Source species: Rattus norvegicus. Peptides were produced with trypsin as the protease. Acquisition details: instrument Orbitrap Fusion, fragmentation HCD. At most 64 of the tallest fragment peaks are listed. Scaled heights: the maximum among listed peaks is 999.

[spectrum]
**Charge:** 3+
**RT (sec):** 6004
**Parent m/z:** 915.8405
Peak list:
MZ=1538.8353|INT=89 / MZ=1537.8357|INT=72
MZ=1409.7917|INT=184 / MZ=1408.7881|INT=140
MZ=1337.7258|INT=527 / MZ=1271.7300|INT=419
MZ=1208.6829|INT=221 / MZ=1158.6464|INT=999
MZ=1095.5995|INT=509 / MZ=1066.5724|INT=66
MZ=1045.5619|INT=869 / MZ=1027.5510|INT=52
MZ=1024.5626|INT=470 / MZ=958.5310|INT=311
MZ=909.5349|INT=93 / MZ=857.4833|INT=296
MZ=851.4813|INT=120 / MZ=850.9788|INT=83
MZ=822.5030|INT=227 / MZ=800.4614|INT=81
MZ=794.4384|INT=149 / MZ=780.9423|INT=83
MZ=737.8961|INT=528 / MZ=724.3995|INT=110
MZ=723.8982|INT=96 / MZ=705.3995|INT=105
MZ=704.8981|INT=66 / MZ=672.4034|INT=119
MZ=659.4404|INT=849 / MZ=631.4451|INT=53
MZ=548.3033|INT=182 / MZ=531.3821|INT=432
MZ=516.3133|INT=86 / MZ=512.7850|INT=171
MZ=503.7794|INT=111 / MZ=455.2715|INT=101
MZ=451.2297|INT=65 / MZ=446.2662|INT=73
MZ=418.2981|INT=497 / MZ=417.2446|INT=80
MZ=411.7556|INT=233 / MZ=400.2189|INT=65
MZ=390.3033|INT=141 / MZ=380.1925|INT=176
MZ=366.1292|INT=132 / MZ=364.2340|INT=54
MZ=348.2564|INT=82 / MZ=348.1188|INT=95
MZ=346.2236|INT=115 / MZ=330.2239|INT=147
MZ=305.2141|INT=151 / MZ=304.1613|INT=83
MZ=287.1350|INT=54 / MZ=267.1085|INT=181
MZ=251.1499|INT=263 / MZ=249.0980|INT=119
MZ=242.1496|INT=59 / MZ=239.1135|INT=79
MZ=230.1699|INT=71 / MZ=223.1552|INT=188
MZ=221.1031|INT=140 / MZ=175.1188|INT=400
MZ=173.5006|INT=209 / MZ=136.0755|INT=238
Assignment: (tmtpro)-LLQYSDALEHLLSTGQGVVLER
Certainty: 0.99
Monoisotopic mass: 2744.5033 Da | Bond coverage: 20 of 21 | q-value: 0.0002 | Residues whose order the peaks leave open: G17-V18
Matched peaks:
136.08: imm. Y
175.12: y1
223.16: int HL-CO
239.11: int EH-CO
242.15: int LQ
249.10: int EH-H2O
251.15: int HL
267.11: int EH
287.14: y2-NH3
304.16: y2
305.21: tag ion
348.12: int YSD-H2O
364.23: int HLL
366.13: int YSD
380.19: int LEH
390.30: a1
400.22: y3-NH3
417.24: y3
418.30: b1
451.23: int ALEH
516.31: y4
531.38: b2
631.45: a3
659.44: b3
672.40: y6
704.90: y13²⁺
705.40: y13²⁺ iso1
737.90: b10²⁺
794.44: b11²⁺
800.46: y7
822.50: b4
850.98: b12²⁺
851.48: b12²⁺ iso1
857.48: y8
909.53: b5
958.53: y9
1024.56: b6
1027.55: y10-H2O
1045.56: y10
1095.60: b7
1158.65: y11
1208.68: b8
1271.73: y12
1337.73: b9
1408.79: y13
1409.79: y13 iso1
1537.84: y14
1538.84: y14 iso1